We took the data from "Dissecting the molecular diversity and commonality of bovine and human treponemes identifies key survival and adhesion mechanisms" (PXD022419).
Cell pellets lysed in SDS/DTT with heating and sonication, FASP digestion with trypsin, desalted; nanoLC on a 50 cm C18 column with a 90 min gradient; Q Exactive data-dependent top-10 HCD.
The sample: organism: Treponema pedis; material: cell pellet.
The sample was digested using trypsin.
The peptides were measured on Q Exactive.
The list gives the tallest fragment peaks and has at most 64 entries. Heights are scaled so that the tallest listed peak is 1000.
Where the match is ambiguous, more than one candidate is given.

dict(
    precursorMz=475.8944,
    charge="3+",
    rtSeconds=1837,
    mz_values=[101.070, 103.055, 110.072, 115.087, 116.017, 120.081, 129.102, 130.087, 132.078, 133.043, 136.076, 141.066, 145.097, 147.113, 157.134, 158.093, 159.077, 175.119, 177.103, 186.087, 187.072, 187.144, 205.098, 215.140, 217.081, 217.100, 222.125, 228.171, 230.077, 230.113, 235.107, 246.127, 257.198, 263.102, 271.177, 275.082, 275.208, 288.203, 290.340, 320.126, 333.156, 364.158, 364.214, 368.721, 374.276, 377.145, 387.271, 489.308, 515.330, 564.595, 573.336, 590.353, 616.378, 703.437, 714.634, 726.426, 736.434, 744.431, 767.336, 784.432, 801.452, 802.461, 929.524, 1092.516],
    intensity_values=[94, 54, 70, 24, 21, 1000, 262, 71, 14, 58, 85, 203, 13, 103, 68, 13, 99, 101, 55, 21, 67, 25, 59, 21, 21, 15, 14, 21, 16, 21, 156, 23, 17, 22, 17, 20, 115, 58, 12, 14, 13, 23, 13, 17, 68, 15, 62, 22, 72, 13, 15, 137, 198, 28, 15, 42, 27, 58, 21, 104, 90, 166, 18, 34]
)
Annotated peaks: 147.113 (y1 +K); 275.208 (y2 +K); 374.276 (y3 +V); 489.308 (y4 +D); 590.353 (y5 +T); 703.437 (y6 +I); 187.072 (b2 +AD); 129.102 (y1-H2O); 130.087 (y1-NH3); 257.198 (y2-H2O); 159.077 (a2); 377.145 (FDN internal); 120.081 (imm F); 133.043 (imm C(cam))
Match: ADFDNC[Carbamidomethyl]ITDVKK (confidence 99%)
Formula: C60H96N16O22S | Monoisotopic mass: 1424.6606 Da | Precursor error: +0.6 ppm | Bonds covered: 7 of 11 | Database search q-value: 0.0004 | Protein match: Elongation factor G (TPE_1984, S6A120) | Location: 140-151
Another precursor seems to contribute: FGQTQVLR/2 at m/z 474.77, with 175.119 (y1); 205.098 (b2); 288.203 (y2); 333.156 (b3); 387.271 (y3); 515.330 (y4); 616.378 (y5)